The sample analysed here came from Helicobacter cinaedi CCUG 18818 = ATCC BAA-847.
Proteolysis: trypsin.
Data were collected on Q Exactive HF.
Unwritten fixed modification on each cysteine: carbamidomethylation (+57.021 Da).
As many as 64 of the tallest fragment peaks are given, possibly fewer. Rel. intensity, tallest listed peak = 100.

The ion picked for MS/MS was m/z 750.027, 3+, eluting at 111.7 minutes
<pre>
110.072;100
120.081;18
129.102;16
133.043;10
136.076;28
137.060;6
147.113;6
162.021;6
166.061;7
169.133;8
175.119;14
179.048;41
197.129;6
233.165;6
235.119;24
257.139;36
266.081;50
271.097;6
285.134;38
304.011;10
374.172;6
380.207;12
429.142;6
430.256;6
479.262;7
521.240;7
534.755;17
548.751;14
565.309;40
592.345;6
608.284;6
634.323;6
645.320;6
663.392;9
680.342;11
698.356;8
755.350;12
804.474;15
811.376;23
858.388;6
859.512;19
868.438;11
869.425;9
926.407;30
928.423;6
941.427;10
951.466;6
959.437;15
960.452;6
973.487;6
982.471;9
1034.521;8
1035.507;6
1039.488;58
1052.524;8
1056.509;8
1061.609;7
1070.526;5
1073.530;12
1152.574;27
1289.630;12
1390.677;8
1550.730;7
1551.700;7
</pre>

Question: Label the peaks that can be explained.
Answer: 110.072 = immonium H; 120.081 = immonium F; 133.043 = immonium C(cam); 175.119 = y1; 257.139 = a2; 285.134 = b2; 380.207 = b3-18; 479.262 = HILD internal; 548.751 = b9^2; 565.309 = y5; 645.320 = y11^2; 680.342 = y6; 698.356 = b6; 811.376 = y7; 858.388 = b7; 926.407 = y8; 941.427 = b8-18; 959.437 = b8; 982.471 = y17^2; 1039.488 = y9; 1152.574 = y10; 1289.630 = y11; 1390.677 = y12; 1550.730 = y13; 1551.700 = b13-17

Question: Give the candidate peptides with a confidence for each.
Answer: HFLNSVCTHILDMDFGSVR
P(correct): 99%

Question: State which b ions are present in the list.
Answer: b2, b6, b7, b8 and b9.